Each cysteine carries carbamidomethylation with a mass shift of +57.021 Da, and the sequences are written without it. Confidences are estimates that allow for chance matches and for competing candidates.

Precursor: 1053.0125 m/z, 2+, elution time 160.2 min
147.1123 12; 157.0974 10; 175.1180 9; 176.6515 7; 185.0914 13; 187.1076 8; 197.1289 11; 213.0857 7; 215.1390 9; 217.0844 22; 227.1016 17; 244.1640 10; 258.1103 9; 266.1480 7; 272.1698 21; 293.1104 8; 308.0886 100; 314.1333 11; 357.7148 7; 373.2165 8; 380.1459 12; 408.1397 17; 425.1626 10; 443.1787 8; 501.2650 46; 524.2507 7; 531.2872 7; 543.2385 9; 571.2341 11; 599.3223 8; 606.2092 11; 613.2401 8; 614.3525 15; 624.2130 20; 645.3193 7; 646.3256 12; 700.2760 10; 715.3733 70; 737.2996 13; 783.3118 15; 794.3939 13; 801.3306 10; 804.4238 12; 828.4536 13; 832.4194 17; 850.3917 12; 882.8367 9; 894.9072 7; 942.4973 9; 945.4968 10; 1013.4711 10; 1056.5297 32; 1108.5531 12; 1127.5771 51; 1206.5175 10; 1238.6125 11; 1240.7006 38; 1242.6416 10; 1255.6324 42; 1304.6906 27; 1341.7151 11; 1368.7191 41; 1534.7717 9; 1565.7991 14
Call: SEYEDILQANNLPSSATPR (firm)
Calculated monoisotopic mass: 2104.0073 Da | Backbone bonds with an ion: 14 of 18
Peaks accounted for: [(175.12, "y1+"), (272.17, "y2+"), (373.22, "y3+"), (531.29, "y5+"), (715.37, "y7+"), (828.45, "y8+"), (942.50, "y9+"), (1056.53, "y10+"), (1127.58, "y11+"), (1255.63, "y12+"), (1368.72, "y13+"), (217.08, "b2+"), (380.15, "b3+"), (624.21, "b5+"), (737.30, "b6+"), (850.39, "b7+"), (1238.61, "y12-NH3+"), (606.21, "b5-H2O+"), (408.14, "int YED")]

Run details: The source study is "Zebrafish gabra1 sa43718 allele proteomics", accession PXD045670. Sampled organism(s): Danio rerio. The sample: material: whole brain homogenate. Digestion was done with trypsin. MS/MS acquired on Q Exactive.